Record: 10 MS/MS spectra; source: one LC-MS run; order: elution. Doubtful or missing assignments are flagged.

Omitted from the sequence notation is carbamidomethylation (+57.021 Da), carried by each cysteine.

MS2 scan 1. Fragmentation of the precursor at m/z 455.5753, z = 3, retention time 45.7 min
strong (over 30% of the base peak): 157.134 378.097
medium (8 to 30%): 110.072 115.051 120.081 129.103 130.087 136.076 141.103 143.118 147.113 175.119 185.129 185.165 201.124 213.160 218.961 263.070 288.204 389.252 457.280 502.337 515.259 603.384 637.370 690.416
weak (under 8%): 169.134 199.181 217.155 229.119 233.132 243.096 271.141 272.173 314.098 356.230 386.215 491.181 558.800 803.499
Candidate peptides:
  ALDDM[Oxidation]ISTLK[GG]K | near certain
Share of listed intensity explained: 61% | Bonds covered: 7 of 10 | Protein: T-complex protein 1 subunit gamma (CCT3, P49368)
Fragment ions:
129.103 y(1)-H2O
130.087 y(1)-NH3
147.113 y(1)
157.134 a(2)
185.129 b(2)
201.124 int(IS)
229.119 int(LD)
263.070 int(DM[Oxidation])
356.230 int(LK[GG])
378.097 int(DDM[Oxidation])
389.252 y(2)
457.280 int(TLK[GG])
491.181 int(LDDM[Oxidation])
502.337 y(3)
603.384 y(4)
690.416 y(5)
803.499 y(6)

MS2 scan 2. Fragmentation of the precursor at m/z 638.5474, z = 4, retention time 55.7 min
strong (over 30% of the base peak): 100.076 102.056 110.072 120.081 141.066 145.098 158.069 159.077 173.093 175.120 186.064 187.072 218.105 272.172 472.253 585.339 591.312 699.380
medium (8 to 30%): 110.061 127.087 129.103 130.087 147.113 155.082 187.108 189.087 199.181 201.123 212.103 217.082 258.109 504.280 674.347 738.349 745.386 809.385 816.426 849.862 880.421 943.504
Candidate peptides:
  ATGEADVEFVTHEDAVAAM[Oxidation]SK[GG]DK | very likely
Share of listed intensity explained: 44% | Bonds covered: 7 of 22 | Protein: Heterogeneous nuclear ribonucleoprotein H3 (HNRNPH3, P31942)
Fragment ions:
102.056 imm. E
110.072 imm. H
120.081 imm. F
129.103 y(1)-H2O
130.087 y(1)-NH3
145.098 a(2)
147.113 y(1)
155.082 b(2)-H2O
173.093 b(2)
212.103 b(3)-H2O
258.109 int(GEA)
504.280 y(3)
591.312 y(4)
674.347 y(5)-CH4SO
738.349 y(5)
745.386 y(6)-CH4SO
809.385 y(6)
816.426 y(7)-CH4SO
880.421 y(7)

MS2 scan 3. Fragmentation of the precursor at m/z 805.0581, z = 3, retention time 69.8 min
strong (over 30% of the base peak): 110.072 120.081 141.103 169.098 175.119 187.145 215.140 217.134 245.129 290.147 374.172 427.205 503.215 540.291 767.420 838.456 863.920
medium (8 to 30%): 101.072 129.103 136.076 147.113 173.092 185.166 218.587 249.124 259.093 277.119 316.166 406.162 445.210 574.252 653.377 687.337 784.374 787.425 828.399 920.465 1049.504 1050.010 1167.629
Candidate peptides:
  APFEEIAAQCESK[GG]ANLLHDR | near certain
Share of listed intensity explained: 83% | Bonds covered: 14 of 19 | Protein: Protein EFR3 homolog A (EFR3A, Q14156)
Fragment ions:
101.072 imm. Q
110.072 imm. H
120.081 imm. F
141.103 a(2)
169.098 b(2)
175.119 y(1)
217.134 int(PF-CO)
245.129 int(PF)
249.124 int(FE-CO)
259.093 int(EE)
277.119 int(FE)
290.147 y(2)
316.166 b(3)
374.172 int(PFE)
406.162 int(FEE)
427.205 y(3)
445.210 b(4)
503.215 int(PFEE)
540.291 y(4)
574.252 b(5)
653.377 y(5)
687.337 b(6)
767.420 y(6)
784.374 y(12)-NH3++
828.399 y(13)++
838.456 y(7)
863.920 y(14)++
920.465 y(15)++
1049.504 y(17)++
1050.010 y(17)++ isotope
1167.629 y(9)

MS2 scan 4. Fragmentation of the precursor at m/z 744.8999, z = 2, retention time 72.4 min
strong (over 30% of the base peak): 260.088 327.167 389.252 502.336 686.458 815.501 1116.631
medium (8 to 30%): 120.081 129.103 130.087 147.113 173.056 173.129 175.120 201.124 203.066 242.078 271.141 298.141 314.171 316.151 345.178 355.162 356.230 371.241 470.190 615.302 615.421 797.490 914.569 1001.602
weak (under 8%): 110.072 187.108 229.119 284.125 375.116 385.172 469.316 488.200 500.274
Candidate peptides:
  GDSLDSVEALIK[GG]K | toss-up
  GDSLDSVEALLK[GG]K | toss-up
Fragment ions, taking the likeliest candidate:
129.103 y(1)-H2O
130.087 y(1)-NH3
147.113 y(1)
173.056 b(2)
173.129 int(SL-CO)
187.108 int(SV)
201.124 int(SL)
203.066 int(DS)
229.119 int(LD)
242.078 b(3)-H2O
260.088 b(3)
298.141 int(DSL-H2O)
314.171 int(EAL)
316.151 int(DSL)
355.162 b(4)-H2O
356.230 int(IK[GG])
371.241 y(2)-H2O
389.252 y(2)
469.316 int(LIK[GG])
470.190 b(5)-H2O
488.200 b(5)
502.336 y(3)
615.421 y(4)
686.458 y(5)
797.490 y(6)-H2O
815.501 y(6)
914.569 y(7)
1001.602 y(8)
1116.631 y(9)

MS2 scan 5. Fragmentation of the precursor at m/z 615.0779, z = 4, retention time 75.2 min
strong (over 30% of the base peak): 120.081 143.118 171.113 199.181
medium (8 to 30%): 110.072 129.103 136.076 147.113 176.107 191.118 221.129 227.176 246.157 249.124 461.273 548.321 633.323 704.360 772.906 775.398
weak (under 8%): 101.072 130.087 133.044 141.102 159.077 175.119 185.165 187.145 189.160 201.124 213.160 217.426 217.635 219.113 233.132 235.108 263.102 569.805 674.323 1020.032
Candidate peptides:
  VAFTGSTEVGHLIQK[GG]AAGDSNLK | very likely
Share of listed intensity explained: 71% | Bonds covered: 7 of 22 | Protein: Aldehyde dehydrogenase X, mitochondrial (ALDH1B1, P30837)
Fragment ions:
101.072 imm. Q
110.072 imm. H
120.081 imm. F
129.103 y(1)-H2O
130.087 y(1)-NH3
143.118 a(2)
147.113 y(1)
159.077 int(TG)
171.113 b(2)
191.118 int(AF-CO)
199.181 int(LI-CO)
219.113 int(AF)
221.129 int(FT-CO)
227.176 int(LI)
249.124 int(FT)
461.273 y(4)
633.323 y(6)
704.360 y(7)
775.398 y(8)
1020.032 y(19)++

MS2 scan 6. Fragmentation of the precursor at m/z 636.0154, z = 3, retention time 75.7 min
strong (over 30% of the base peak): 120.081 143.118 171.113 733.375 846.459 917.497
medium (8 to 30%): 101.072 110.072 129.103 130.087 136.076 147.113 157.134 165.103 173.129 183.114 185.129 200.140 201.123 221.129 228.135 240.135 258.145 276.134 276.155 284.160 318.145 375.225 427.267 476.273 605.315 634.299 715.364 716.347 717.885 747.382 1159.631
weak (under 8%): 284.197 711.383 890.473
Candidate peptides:
  VAISTFQK[GG]AIQETVEK | near certain
Share of listed intensity explained: 83% | Bonds covered: 12 of 15 | Protein: Conserved oligomeric Golgi complex subunit 8 (COG8, Q96MW5)
Fragment ions:
101.072 imm. Q
120.081 imm. F
129.103 y(1)-H2O
130.087 y(1)-NH3
143.118 a(2)
147.113 y(1)
157.134 int(AI-CO)
171.113 b(2)
173.129 int(IS-CO)
183.114 int(IS-H2O)
185.129 int(AI)
201.123 int(IS)
258.145 y(2)-H2O
276.134 int(FQ)
276.155 y(2)
284.197 b(3)
375.225 y(3)
427.267 int(K[GG]AI)
476.273 y(4)
605.315 y(5)
715.364 y(6)-H2O
716.347 y(6)-NH3
717.885 y(11)++
733.375 y(6)
846.459 y(7)
917.497 y(8)
1159.631 y(9)

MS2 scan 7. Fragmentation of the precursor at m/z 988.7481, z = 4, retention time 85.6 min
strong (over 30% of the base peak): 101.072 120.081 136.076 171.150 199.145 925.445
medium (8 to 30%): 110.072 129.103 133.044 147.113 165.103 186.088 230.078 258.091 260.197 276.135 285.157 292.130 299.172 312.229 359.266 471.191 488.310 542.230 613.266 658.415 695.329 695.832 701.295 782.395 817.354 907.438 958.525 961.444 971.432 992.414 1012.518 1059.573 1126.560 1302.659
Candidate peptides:
  VVLPCSVQEYQVGQLYSVAEASK[GG]NETGGGEGIEVLK | very likely
Share of listed intensity explained: 60% | Bonds covered: 12 of 35 | Protein: Phosphatidylinositol transfer protein beta isoform (PITPNB, P48739)
Fragment ions:
101.072 imm. Q
129.103 y(1)-H2O
133.044 imm. C(cam)
136.076 imm. Y
147.113 y(1)
171.150 a(2)
186.088 int(GQ)
199.145 b(2)
258.091 int(PC)
260.197 y(2)
285.157 int(QVG)
292.130 int(YQ)
299.172 int(GQL)
312.229 b(3)
359.266 y(3)
488.310 y(4)
658.415 y(6)
701.295 int(PCSVQE)
958.525 y(10)
1012.518 b(9)
1059.573 y(11)
1126.560 y(21)++
1302.659 y(13)

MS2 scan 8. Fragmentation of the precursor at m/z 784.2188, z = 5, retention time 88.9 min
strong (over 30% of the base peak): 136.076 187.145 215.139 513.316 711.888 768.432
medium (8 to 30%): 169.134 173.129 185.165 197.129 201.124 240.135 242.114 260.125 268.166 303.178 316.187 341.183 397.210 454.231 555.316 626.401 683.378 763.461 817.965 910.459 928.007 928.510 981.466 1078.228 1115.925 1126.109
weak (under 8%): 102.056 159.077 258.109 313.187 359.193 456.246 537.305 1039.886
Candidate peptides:
  TLTGTVIDSGDGVTHVIPVAEGYVIGSCIK[GG]HIPIAGR | very likely
Share of listed intensity explained: 85% | Bonds covered: 12 of 36 | Protein: Actin-related protein 3 (ACTR3, P61158)
Fragment ions:
102.056 imm. E
136.076 imm. Y
159.077 int(TG)
173.129 int(TV-CO)
187.145 a(2)
197.129 b(2)-H2O
201.124 int(TV)
215.139 b(2)
242.114 int(TGT-H2O)
258.109 int(AEG)
260.125 int(TGT)
268.166 int(PVA)
303.178 y(3)
316.187 b(3)
359.193 int(TGTV)
397.210 int(PVAE)
454.231 int(PVAEG)
456.246 b(5)-H2O
513.316 y(5)
555.316 b(6)-H2O
626.401 y(6)
683.378 y(11)++
711.888 y(12)++
763.461 y(7)
768.432 y(13)++
817.965 y(14)++
928.007 y(16)++
928.510 y(16)++ isotope
1126.109 y(20)++

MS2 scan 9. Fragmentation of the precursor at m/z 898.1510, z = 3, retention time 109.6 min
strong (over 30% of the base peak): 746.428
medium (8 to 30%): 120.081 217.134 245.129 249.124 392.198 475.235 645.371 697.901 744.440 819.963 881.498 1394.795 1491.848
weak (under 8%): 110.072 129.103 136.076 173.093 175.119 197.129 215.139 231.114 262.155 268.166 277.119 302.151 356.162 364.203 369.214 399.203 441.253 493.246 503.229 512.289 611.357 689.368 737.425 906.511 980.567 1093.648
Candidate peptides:
  EFPFFTLTAFPPGFLVHVGGVVSAR | very likely
Share of listed intensity explained: 87% | Bonds covered: 10 of 24 | Protein: C2 domain-containing protein 5 (C2CD5, Q86YS7)
Fragment ions:
110.072 imm. H
120.081 imm. F
173.093 int(TA)
175.119 y(1)
197.129 int(TL-H2O)
215.139 int(TL)
217.134 int(FP-CO)
245.129 int(FP)
249.124 a(2)
277.119 b(2)
302.151 int(PGF)
356.162 b(3)-H2O
392.198 int(FPF)
399.203 int(FPPG)
441.253 y(9)++
493.246 int(PFFT)
503.229 b(4)-H2O
512.289 int(PPGFL)
611.357 int(PPGFLV)
645.371 y(7)
697.901 y(14)++
737.425 y(15)-H2O++
744.440 y(8)
746.428 y(15)++
819.963 y(16)++
881.498 y(9)
980.567 y(10)
1093.648 y(11)
1394.795 y(14)
1491.848 y(15)

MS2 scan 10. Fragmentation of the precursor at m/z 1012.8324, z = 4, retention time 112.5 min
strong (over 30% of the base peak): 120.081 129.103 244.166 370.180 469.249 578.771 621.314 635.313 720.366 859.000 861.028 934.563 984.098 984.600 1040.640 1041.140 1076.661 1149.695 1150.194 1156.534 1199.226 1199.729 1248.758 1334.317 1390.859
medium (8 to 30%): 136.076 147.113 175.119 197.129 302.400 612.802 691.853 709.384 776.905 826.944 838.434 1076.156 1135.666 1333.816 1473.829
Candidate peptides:
  VPVGQEVEGM[Oxidation]NILGLVVFAIVFGVALRKLGPEGELLIR | very likely
Share of listed intensity explained: 55% | Bonds covered: 14 of 37 | Protein: Neutral amino acid transporter B(0) (SLC1A5, Q15758)
Fragment ions:
120.081 imm. F
175.119 y(1)
197.129 b(2)
709.384 b(7)
838.434 b(8)
861.028 y(16)++
934.563 y(17)++
984.098 y(18)++
984.600 y(18)++ isotope
1040.640 y(19)++
1041.140 y(19)++ isotope
1076.156 y(20)++
1076.661 y(20)++ isotope
1149.695 y(21)++
1150.194 y(21)++ isotope
1156.534 b(11)
1199.226 y(22)++
1199.729 y(22)++ isotope
1248.758 y(23)++
1333.816 y(25)++
1334.317 y(25)++ isotope

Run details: Sample source (organism): Homo sapiens. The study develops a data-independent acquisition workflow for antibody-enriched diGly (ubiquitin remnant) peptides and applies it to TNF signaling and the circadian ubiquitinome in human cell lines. Experimental condition: strain: U2OS; material: cells; treatment: MG132 (proteasome inhibitor); dose: 10 µM; time: 4 h; medium: DMEM with 10% fetal bovine serum; extract: diGly (K-ε-GG) antibody enrichment; fraction: pool P1. For digestion, trypsin was used. The fragmentation method was HCD, and the measurements were made on Q Exactive.